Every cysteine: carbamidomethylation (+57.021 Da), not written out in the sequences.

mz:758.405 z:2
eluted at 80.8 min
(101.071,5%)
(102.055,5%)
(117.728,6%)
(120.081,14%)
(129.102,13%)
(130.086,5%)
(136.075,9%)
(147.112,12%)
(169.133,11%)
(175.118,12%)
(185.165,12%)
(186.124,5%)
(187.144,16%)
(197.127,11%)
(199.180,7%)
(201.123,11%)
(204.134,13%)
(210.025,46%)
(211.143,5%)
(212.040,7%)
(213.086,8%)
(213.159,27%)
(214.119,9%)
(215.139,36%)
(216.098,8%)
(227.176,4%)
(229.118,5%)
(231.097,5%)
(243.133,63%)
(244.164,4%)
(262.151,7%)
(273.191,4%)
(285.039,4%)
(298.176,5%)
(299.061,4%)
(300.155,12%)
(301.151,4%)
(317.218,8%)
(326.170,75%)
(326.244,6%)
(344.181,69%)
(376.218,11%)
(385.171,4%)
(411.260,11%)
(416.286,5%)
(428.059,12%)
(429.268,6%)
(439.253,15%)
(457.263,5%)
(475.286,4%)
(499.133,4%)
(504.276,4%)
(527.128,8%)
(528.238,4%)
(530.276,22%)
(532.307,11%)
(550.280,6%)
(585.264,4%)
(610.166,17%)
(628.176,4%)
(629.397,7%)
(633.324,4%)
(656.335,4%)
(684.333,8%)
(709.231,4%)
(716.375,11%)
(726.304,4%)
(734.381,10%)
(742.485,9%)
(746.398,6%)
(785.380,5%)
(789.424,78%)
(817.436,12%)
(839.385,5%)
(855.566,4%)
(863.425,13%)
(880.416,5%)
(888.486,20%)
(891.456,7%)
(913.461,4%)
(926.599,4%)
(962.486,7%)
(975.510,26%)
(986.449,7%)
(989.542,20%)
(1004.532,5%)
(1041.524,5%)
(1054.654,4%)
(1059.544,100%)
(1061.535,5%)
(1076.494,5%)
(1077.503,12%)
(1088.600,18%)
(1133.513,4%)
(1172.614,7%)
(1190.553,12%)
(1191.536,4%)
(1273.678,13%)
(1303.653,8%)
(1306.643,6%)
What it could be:
#1 IETLPVEW[Oxidation]GVTQK, good
Formula: C69H110N16O22
Intensity explained: 43%
Bond coverage: 10 of 12
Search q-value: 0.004
Order taken from the database: I1-E2, T11-Q12
Ion assignments: y9 (1059.544) | b3-H2O (326.170) | b3 (344.181) | b2 (243.133) | a2 (215.139) | y9²⁺ (530.276) | b4-H2O (439.253) | y11 (1273.678) | y1-H2O (129.102) | y7 (863.425) | y1 (147.112) | y6-H2O (716.375) | int TLPV (411.260) | y5 (532.307) | y3 (376.218) | y6 (734.381) | int PVEW[Oxidation]GV (684.333) | y8 (962.486) | a4 (429.268) | b9 (1041.524) | imm E (102.055) | imm Q (101.071) | b4 (457.263) | y1-NH3 (130.086) | y4 (475.286) | int PVEW[Oxidation]G (585.264)

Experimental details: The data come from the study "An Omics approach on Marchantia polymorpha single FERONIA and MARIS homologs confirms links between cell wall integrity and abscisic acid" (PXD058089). Sample organism: Marchantia polymorpha. Enzyme used for proteolysis: trypsin. The fragmentation method was HCD, and the measurements were made on Q Exactive Plus.